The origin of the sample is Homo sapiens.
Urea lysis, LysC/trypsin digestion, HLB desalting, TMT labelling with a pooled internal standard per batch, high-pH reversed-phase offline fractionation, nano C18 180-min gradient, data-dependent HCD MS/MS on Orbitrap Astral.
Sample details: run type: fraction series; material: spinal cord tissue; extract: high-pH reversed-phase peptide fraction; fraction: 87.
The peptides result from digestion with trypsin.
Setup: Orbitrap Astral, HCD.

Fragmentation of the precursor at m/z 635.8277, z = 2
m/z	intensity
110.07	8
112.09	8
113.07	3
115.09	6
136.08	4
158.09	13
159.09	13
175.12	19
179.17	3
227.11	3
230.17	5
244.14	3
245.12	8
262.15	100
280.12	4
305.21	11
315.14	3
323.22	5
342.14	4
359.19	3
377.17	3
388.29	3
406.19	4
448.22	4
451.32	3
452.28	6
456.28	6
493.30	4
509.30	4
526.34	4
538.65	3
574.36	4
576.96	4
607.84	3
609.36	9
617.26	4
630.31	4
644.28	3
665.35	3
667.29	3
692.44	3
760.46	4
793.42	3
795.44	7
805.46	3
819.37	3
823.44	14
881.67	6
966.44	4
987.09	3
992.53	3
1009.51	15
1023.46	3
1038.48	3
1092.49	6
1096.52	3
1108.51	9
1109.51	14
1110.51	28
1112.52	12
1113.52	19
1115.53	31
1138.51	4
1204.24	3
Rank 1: [TMTpro]-FGQWADSR
Estimated probability: 0.99
Modifications: a TMTpro tag on the N-terminus
Calculated monoisotopic mass: 1269.6427 Da
Error: -1.4 ppm
Measured neutral mass: 1269.641 Da
Residues whose order the peaks leave open: Q3-W4
Peaks accounted for:
112.09 → imm(R-17)
158.09 → y1-17
159.09 → imm(W)
175.12 → y1
244.14 → y2-18
245.12 → y2-17
262.15 → y2
305.21 → intact tag
315.14 → internal QW
377.17 → y3
448.22 → y4
452.28 → b1
509.30 → b2
609.36 → a3
617.26 → y5-17
795.44 → a4
819.37 → y7
823.44 → b4
1009.51 → b6
1096.52 → b7